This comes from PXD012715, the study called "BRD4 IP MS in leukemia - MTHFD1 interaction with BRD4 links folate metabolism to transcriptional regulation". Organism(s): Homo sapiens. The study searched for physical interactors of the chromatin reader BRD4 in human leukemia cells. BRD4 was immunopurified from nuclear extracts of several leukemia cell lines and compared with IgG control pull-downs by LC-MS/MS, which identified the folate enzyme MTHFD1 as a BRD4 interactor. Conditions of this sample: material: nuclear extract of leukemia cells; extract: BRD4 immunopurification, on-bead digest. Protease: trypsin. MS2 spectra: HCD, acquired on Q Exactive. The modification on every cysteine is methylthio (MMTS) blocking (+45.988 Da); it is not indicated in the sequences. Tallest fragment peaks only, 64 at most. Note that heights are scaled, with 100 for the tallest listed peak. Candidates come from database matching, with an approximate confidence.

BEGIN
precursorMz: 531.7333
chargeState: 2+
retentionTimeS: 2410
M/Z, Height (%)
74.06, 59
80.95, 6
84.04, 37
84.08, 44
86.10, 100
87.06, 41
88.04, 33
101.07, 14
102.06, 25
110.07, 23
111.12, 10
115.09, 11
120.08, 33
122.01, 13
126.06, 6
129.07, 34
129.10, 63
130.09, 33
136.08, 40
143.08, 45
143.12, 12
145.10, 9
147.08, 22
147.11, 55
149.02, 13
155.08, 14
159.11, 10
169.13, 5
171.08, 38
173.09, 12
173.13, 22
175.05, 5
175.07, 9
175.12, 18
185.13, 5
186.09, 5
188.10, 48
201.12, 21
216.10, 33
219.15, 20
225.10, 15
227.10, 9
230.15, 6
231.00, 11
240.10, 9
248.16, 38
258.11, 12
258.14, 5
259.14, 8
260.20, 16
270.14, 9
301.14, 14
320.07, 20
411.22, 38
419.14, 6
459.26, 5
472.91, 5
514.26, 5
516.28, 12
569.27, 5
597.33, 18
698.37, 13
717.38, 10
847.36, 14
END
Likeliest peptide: NTCTSVYTK
ID confidence: confident, 99%
Mods: only the fixed ones
Molecular formula: C43H71N11O16S2
Monoisotopic mass: 1061.4522 Da
Error: -0.1 ppm
Matched intensity: 40%
Backbone bonds with an ion: 6 of 8
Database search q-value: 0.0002
Taxon: Homo sapiens
Measured neutral mass: 1061.452 Da
Residues the ladder does not order: N1-T2, S5-V6
Annotation: 129.10 y1-H2O; 74.06 Imm-T; 147.11 y1; 188.10 a2; 84.08 Imm-K-NH3; 87.06 a1; 136.08 Imm-Y; 248.16 y2; 411.22 y3; 216.10 b2; 130.09 y1-NH3; 597.33 y5; 847.36 y7; 698.37 y6; 230.15 y2-H2O